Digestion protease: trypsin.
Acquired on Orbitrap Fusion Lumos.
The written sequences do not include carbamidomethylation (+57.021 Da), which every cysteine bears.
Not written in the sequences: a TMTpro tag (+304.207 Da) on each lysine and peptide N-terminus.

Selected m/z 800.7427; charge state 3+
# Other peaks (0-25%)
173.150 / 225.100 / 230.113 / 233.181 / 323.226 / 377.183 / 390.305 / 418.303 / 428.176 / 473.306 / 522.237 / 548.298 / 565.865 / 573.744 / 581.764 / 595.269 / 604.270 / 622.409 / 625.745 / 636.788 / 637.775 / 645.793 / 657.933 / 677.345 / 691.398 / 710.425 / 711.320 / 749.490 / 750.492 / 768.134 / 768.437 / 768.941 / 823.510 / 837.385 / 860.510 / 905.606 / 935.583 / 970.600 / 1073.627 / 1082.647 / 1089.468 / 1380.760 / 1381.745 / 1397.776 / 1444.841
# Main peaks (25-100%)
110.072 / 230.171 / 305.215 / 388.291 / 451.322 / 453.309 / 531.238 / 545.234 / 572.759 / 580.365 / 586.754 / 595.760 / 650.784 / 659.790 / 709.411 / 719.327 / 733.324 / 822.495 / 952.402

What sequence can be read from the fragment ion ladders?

From precursor m/z 800.7427 and charge 3+, the neutral mass comes to 2399.206 Da.

The y-ion series, read from the C-terminus, with a start of 19.018 (water plus a proton):
y1 451.322: +432.304 = K(+304.21)
y2 580.365: +129.043 = E
y3 709.411: +129.046 = E
y4 822.495: +113.084 = L/I
y5 935.583: +113.088 = L/I
y6 1082.647: +147.064 = F
Last y -> MH+ (whole peptide): 1317.57 = a stretch of undetermined residues

b ions: N-terminus first, starting mass one proton (1.007):
b2 548.298: +547.291 = a gap, perhaps D + Q, or E + N, or G + W, after taking off the terminal +304.21
b3 677.345: +129.047 = E
b4 837.385: +160.040 = C(+57.02)
b5 952.402: +115.017 = D
b6 1089.468: +137.066 = H

Joining the ladders at b 1089.468 and y 1082.647: 229.11 = a gap, perhaps Q + T

Reading, N- to C-terminus: [547.291]ECDH[229.11]FLLEEK (unresolved stretches are given as masses). Leu and Ile weigh the same, so both are written L.

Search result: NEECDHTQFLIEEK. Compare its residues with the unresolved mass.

547.291: (+304.21)-NE, 547.293 by calculation
229.11: TQ, 229.106 by calculation
Whole peptide: calculated 2399.192 Da, measured 2399.206.

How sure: secure, 99%
Identified fragments: 110.072 (imm(H)), 230.113 (int. TQ), 305.215 (cleaved tag), 377.183 (int. TQF), 451.322 (y1), 545.234 (b6^2+), 548.298 (b2), 580.365 (y2), 586.754 (b7-H2O^2+), 595.760 (b7^2+), 650.784 (b8-H2O^2+), 659.790 (b8^2+), 677.345 (b3), 691.398 (y3-H2O), 709.411 (y3), 733.324 (b9^2+), 822.495 (y4), 837.385 (b4), 935.583 (y5), 952.402 (b5), 1082.647 (y6), 1089.468 (b6)